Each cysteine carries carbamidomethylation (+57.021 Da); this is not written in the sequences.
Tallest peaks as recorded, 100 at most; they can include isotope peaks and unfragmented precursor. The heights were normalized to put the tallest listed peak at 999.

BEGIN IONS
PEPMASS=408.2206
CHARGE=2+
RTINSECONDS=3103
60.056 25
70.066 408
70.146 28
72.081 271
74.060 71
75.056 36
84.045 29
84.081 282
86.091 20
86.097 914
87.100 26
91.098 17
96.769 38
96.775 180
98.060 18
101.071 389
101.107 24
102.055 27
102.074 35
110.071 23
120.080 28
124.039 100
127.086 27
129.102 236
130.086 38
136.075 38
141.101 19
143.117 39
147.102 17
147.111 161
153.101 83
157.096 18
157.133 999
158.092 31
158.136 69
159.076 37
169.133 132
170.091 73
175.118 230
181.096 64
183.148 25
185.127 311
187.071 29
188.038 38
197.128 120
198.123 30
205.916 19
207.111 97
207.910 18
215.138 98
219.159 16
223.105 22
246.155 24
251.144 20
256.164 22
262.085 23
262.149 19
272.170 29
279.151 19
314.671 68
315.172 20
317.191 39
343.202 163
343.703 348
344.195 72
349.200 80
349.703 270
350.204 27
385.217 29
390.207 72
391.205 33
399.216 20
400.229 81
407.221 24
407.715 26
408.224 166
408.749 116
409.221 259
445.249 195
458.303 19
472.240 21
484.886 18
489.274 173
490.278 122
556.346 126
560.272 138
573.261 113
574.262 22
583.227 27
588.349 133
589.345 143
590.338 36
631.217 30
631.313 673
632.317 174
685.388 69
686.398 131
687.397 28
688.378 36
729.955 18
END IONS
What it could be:
1. AIADQAAR (prob. 0.99)
Modified residues: none
Theoretical neutral mass: 814.4297 Da
Cleavages seen: 6 of 7
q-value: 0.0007
Residues whose order the peaks leave open: A1-I2
Peak assignments: Imm-Q-NH3 at 84.045, Imm-L/I at 86.097, Imm-L/I 13C at 87.100, Imm-Q at 101.071, Imm-Q 13C at 102.074, a2 at 157.133, y1-NH3 at 158.092, a2 13C at 158.136, y1 at 175.118, b2 at 185.127, y2 at 246.155, b3 at 256.164, y3 at 317.191, parent-H2O 2+ at 399.216, y4 at 445.249, y5 at 560.272, y6 at 631.313, y6 13C at 632.317

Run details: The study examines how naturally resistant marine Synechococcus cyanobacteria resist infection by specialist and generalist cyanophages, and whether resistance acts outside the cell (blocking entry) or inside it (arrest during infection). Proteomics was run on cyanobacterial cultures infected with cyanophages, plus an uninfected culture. Sample conditions: organism: Synechococcus; treatment: cyanophage infection. Proteolysis: trypsin. Instrument = Q Exactive; fragmentation = HCD.